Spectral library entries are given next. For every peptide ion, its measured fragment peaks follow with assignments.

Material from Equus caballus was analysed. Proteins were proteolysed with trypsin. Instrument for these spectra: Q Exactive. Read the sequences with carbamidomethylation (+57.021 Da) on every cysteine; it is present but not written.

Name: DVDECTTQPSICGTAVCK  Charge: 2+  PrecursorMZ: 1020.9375
126.055	10	?
129.102	6	y_1-18
130.086	10	y_1-17
133.043	34	imm(C(cam))
138.055	33	?
147.112	7	y_1
168.065	14	?
185.092	10	int(PS)
187.108	62	a_2
199.108	11	?
204.087	28	?
215.103	50	b_2
217.082	13	int(DE-28)
230.113	6	int(TQ)
244.074	9	int(CT-18)
245.077	57	int(DE)
262.085	15	int(CT)
262.103	10	?
288.155	19	?
301.096	6	int(CGT-18)
307.143	69	y_2
314.098	10	?
319.108	10	int(CGT)
327.112	12	?
330.129	52	b_3
345.122	14	?
372.136	20	?
387.096	11	int(DEC-18)
390.144	18	int(CGTA)
397.136	10	?
405.107	32	int(DEC)
406.211	14	y_3
458.206	12	int(PSIC)
459.172	28	b_4
471.201	10	?
477.249	21	y_4
489.211	19	?
578.296	11	y_5
598.265	10	?
619.203	10	b_5
635.319	29	y_6
669.305	20	?
687.312	15	?
768.369	13	?
795.348	38	y_7
908.431	13	y_8
995.462	10	y_9
1092.517	100	y_10
1202.563	11	y_11-18
1203.551	16	y_11-17
1321.615	8	y_12
Confidence: very strong, 99%

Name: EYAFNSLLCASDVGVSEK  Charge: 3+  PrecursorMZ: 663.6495
110.072	31	?
120.081	100	imm(F)
129.102	66	y_1-18
130.086	18	y_1-17
131.118	12	?
133.043	52	imm(C(cam))
136.076	56	imm(Y)
147.113	45	y_1
156.077	17	?
157.097	7	int(VG)
157.134	7	?
170.097	9	?
173.129	13	int(SL-28)
177.102	15	?
183.113	10	int(SL-18)
189.087	8	int(SE-28)
191.118	8	int(AF-28)
197.128	7	?
199.180	4	?
201.124	13	int(SL)
202.083	10	int(NS)
203.139	36	?
204.080	17	int(CA-28)
215.139	9	?
217.082	10	int(SE)
219.113	8	int(AF)
226.155	7	?
232.075	11	int(CA)
247.108	23	?
258.145	14	y_2-18
262.118	18	int(FN)
263.102	6	?
265.118	28	a_2
272.124	4	int(DVG)
275.103	9	b_2-18
276.155	10	y_2
286.176	12	?
290.186	8	?
293.113	11	b_2
303.145	8	?
304.187	36	?
320.124	7	?
331.140	7	?
333.159	17	?
344.196	8	?
345.177	7	y_3-18
346.140	13	b_3-18
359.156	7	int(SDVG)
361.155	7	?
363.187	47	y_3
364.150	9	b_3
402.178	8	?
434.135	9	int(CASD)
452.168	5	?
462.255	11	y_4
519.278	38	y_5
607.346	10	?
618.347	24	y_6
676.274	11	?
694.283	11	b_6-18
733.372	20	y_7
820.405	25	y_8
891.440	23	y_9
1051.474	17	y_10
Confidence: very strong, 99%

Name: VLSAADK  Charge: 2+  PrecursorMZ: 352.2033
101.060	20	?
129.102	60	y_1-18
130.086	39	y_1-17
131.082	30	int(SA-28)
147.113	80	y_1
159.076	78	int(SA)
185.165	100	a_2
226.119	14	?
262.140	76	y_2
333.176	47	y_3
404.213	21	y_4
432.257	16	?
453.069	15	?
491.246	75	y_5
604.329	19	y_6
Confidence: very strong, 99%

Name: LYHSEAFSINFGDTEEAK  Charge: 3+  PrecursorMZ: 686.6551
101.071	4	?
102.055	3	imm(E)
103.055	5	?
110.072	29	imm(H)
120.081	100	imm(F)
129.102	19	y_1-18
130.086	7	y_1-17
136.076	25	imm(Y)
147.113	13	y_1
173.129	12	?
180.077	5	?
191.118	3	?
200.139	4	y_2-18
201.087	4	int(EA)
201.124	6	y_2-17
213.087	3	int(TE-18)
217.082	5	int(SE)
217.097	4	?
218.150	16	y_2
221.128	14	?
225.098	9	int(HS)
228.134	4	int(IN)
231.098	7	int(TE)
234.124	11	?
249.123	6	?
249.160	7	a_2
265.118	3	?
270.145	4	?
274.104	3	int(GDT)
277.155	5	b_2
293.113	5	?
301.130	5	int(YH)
327.146	4	?
328.149	4	?
329.182	10	y_3-18
336.131	3	int(HSE-18)
347.192	7	y_3
354.141	4	int(HSE)
360.140	4	int(TEE)
385.133	3	?
396.204	3	b_3-18
414.214	14	b_3
425.178	6	int(HSEA)
476.237	5	y_4
501.246	6	b_4
514.176	3	?
577.283	15	y_5
588.241	3	?
612.279	4	b_5-18
630.288	8	b_5
641.267	4	?
673.332	3	a_6
692.310	6	y_6
701.325	16	b_6
721.314	4	?
749.332	26	y_7
770.345	4	y_14-18^2
834.399	4	?
848.395	10	b_7
896.399	11	y_8
917.415	15	b_8-18
935.426	11	b_8
993.416	7	y_9-17
1010.443	11	y_9
Confidence: very strong, 99%

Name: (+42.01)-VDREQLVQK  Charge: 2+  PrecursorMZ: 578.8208
101.071	56	imm(Q)
101.107	6	imm(K)
102.055	10	imm(E)
110.071	7	?
114.091	32	a_1
120.081	10	?
129.066	14	?
129.102	100	y_1-18
129.107	3	?
130.086	55	y_1-17
136.076	17	?
142.086	16	b_1
147.113	54	y_1
157.097	5	?
175.119	3	?
187.144	32	?
203.139	7	?
213.123	6	?
215.139	3	?
222.123	7	?
228.134	12	int(VQ)
239.150	16	?
240.134	19	?
255.109	14	?
257.160	44	y_2-18
258.145	81	y_2-17
275.171	18	y_2
307.143	7	?
339.202	6	?
374.240	6	y_3
405.642	6	?
413.214	8	b_3
450.199	10	?
450.765	4	y_7^2
452.624	4	?
501.241	4	?
525.229	8	b_4-17
529.235	9	int(DREQ)
542.256	13	b_4
559.283	13	?
570.308	7	p-17^2
642.319	18	a_5
670.315	80	b_5
755.403	62	a_6
783.398	93	b_6
854.472	61	a_7
882.467	49	b_7
899.493	6	?
982.528	17	a_8
1010.526	11	b_8
1011.530	11	b_8 isotope
1028.538	6	?
Confidence: very strong, 99%